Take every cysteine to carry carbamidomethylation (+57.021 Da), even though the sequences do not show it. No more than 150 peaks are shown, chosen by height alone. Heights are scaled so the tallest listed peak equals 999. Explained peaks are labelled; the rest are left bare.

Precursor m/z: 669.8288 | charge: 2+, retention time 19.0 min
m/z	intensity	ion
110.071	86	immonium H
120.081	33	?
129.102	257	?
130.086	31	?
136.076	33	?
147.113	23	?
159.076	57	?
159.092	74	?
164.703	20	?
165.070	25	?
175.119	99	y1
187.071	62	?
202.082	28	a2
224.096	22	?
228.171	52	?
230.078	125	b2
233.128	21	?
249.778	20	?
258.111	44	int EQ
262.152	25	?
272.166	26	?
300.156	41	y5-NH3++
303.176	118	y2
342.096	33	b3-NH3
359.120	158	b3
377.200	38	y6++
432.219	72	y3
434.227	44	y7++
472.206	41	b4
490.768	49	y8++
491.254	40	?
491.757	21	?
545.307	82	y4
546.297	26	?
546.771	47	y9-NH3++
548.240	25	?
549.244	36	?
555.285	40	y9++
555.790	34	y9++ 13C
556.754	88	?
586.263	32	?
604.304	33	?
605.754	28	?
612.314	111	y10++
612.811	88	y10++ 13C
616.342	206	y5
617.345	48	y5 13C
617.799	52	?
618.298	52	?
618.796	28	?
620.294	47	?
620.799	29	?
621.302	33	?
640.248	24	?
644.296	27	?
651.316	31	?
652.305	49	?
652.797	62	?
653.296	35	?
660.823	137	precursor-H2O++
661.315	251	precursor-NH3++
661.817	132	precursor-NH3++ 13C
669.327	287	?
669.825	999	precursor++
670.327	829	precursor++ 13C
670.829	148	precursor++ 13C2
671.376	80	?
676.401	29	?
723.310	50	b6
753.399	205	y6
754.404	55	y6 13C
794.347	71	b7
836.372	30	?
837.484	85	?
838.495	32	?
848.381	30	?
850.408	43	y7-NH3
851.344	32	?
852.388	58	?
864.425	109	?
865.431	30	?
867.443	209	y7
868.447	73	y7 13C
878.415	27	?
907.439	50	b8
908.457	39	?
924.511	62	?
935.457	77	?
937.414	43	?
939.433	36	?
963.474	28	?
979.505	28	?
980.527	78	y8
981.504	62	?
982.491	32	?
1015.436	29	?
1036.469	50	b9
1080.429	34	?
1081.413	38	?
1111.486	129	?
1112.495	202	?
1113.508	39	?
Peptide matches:
* DNELNHAIEQR	90%
Modified residues: none | Monoisotopic mass: 1337.6324 Da | Precursor error: +8.0 ppm | Matched intensity: 60% | Backbone bonds with an ion: 10 of 10 | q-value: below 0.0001 | Neutral mass: 1337.643 Da | Order not fixed by the main ion series: none

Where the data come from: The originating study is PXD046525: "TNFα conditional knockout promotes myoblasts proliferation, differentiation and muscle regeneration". Sample organism: Mus musculus. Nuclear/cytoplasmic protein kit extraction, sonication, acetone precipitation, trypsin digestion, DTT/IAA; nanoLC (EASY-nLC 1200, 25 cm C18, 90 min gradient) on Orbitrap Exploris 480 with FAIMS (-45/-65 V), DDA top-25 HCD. Experimental condition: material: primary myoblasts; genotype: floxed control (Tnf flox); time: 2 days differentiation; extract: cytoplasmic protein fraction. Proteolytic enzyme: trypsin. MS instrument: Orbitrap Exploris 480 | fragmentation: HCD.